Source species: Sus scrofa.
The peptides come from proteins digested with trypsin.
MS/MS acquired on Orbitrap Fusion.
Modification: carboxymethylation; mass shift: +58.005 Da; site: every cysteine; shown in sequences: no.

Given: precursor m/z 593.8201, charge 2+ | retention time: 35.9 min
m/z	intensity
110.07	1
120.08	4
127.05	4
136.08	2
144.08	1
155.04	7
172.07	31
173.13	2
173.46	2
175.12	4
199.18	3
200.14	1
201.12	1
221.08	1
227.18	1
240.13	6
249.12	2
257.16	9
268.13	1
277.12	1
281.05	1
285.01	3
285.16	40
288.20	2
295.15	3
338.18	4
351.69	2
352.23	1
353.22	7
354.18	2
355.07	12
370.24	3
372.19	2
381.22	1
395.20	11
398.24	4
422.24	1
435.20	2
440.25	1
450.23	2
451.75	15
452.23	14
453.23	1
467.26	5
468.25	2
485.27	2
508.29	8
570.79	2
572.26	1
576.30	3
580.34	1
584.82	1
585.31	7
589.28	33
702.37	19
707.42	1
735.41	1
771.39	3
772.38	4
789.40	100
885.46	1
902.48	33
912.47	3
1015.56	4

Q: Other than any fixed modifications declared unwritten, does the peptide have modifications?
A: No reportable modification.

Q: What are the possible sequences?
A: GNLISIHNYR, 0.99

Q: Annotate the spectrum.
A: 110.07 -> immonium H | 136.08 -> immonium Y | 144.08 -> a2 | 155.04 -> b2-NH3 | 172.07 -> b2 | 173.13 -> int. IS-CO | 175.12 -> y1 | 199.18 -> int. LI-CO | 201.12 -> int. IS | 227.18 -> int. LI | 257.16 -> a3 | 268.13 -> b3-NH3 | 285.16 -> b3 | 338.18 -> y2 | 351.69 -> y5²⁺ | 370.24 -> a4 | 381.22 -> b4-NH3 | 395.20 -> y6²⁺ | 398.24 -> b4 | 435.20 -> y3-NH3 | 451.75 -> y7²⁺ | 467.26 -> b5-H2O | 468.25 -> b5-NH3 | 485.27 -> b5 | 508.29 -> y8²⁺ | 572.26 -> y4-NH3 | 580.34 -> b6-H2O | 584.82 -> precursor-H2O²⁺ | 585.31 -> precursor-NH3²⁺ | 589.28 -> y4 | 702.37 -> y5 | 707.42 -> a7 | 735.41 -> b7 | 771.39 -> y6-H2O | 772.38 -> y6-NH3 | 789.40 -> y6 | 885.46 -> y7-NH3 | 902.48 -> y7 | 1015.56 -> y8

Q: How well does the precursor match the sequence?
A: Theoretical m/z = 593.8200, thus error = +0.2 ppm.

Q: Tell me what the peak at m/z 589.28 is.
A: The ion observed at m/z 589.28 is y4. It represents the last 4 residues (HNYR), charge 1+.